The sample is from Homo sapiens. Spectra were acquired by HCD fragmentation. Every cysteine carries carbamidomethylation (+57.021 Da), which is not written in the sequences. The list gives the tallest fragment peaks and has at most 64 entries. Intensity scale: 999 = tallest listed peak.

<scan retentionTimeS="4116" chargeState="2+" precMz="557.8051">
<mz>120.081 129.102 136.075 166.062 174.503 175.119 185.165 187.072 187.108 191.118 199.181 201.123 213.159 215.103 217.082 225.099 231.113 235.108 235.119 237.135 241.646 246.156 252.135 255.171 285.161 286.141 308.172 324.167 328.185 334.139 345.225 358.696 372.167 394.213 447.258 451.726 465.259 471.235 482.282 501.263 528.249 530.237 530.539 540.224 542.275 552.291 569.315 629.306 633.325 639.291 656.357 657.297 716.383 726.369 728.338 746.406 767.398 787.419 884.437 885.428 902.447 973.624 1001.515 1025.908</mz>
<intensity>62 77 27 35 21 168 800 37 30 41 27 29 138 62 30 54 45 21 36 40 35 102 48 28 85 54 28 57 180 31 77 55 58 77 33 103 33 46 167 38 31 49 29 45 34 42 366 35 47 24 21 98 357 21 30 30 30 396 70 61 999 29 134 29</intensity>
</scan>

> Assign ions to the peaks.
175.119 is y1 +R | 246.156 is y2 +A | 345.225 is y3 +V | 482.282 is y4 +H | 569.315 is y5 +S | 285.161 is y5^2 | 716.383 is y6 +F | 358.696 is y6^2 | 787.419 is y7 +A | 394.213 is y7^2 | 902.447 is y8 +D | 451.726 is y8^2 | 1001.515 is y9 +V | 501.263 is y9^2 | 213.159 is b2 +LV | 328.185 is b3 +D | 633.325 is b6 +AFS | 465.259 is y4-NH3 | 552.291 is y5-NH3 | 884.437 is y8-H2O | 885.428 is y8-NH3 | 185.165 is a2 | 187.072 is int. DA | 187.108 is int. VD-CO | 215.103 is int. VD | 225.099 is int. SH | 235.108 is int. FS | 237.135 is int. HV | 286.141 is int. VDA | 308.172 is int. HVA | 324.167 is int. SHV | 334.139 is int. DAF | 372.167 is int. FSH | 471.235 is int. FSHV | 120.081 is imm. F

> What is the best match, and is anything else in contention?
LVDAFSHVAR [0.99]

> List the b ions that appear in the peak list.
b2, b3 and b6.

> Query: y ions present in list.
y1, y2, y3, y4, y5, y6, y7, y8 and y9.

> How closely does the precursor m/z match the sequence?
The calculated m/z comes out at 557.8038, for an error of +2.3 ppm.